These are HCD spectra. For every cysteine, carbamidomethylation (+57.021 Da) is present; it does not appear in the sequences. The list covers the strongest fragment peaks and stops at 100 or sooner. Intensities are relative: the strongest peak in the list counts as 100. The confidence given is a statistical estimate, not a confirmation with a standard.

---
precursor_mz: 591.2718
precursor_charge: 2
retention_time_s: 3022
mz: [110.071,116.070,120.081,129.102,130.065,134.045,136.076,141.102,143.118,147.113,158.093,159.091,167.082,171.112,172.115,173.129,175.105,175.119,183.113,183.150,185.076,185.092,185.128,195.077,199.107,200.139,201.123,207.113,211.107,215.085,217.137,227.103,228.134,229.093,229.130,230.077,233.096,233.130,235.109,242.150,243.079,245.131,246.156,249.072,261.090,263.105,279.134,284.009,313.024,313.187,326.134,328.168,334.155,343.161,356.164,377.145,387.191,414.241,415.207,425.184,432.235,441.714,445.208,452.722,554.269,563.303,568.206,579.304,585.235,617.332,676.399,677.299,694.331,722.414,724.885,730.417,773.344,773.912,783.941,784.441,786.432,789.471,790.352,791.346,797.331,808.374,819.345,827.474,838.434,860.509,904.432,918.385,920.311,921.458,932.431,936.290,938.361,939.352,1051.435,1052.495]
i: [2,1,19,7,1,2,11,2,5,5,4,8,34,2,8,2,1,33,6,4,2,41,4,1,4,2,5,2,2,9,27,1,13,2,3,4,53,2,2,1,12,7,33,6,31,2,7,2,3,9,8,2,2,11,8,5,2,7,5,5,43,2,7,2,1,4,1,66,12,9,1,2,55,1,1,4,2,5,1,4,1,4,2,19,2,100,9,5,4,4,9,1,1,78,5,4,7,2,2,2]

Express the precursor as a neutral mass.
The neutral mass is 1180.529 Da, from (m/z − 1.00728) × 2.

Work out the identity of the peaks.
ion	m/z
y(1)+ +R	175.119
y(2)+ +A	246.156
y(3)+ +W	432.235
y(4)+ +F	579.304
y(5)+ +D	694.331
y(6)+ +N	808.374
y(7)+ +L	921.458
y(8)+ +M	1052.495
b(2)+ +EM	261.090
y(1)-NH3+	158.093
y(2)-NH3+	229.130
y(3)-NH3+	415.207
y(5)-NH3+	677.299
y(6)-NH3+	791.346
y(7)-NH3+	904.432
y(7)-NH3++	452.722
b(2)-H2O+	243.079
b(3)-H2O+	356.164
b(5)-H2O+	585.235
b(7)-H2O+	918.385
a(2)+	233.096
int. LN-CO	200.139
int. ML-CO	217.137
int. LN	228.134
int. ND	230.077
int. DF-CO	235.109
int. ML	245.131
int. DF	263.105
int. FW	334.155
int. LND	343.161
int. NDF	377.145
F immonium	120.081
W immonium	159.091

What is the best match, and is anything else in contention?
EMLNDFWAR (near certain)

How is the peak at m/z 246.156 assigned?
The peak at m/z 246.156 is the ion y(2)+, which here means the last 2 residues (AR), charge 1+.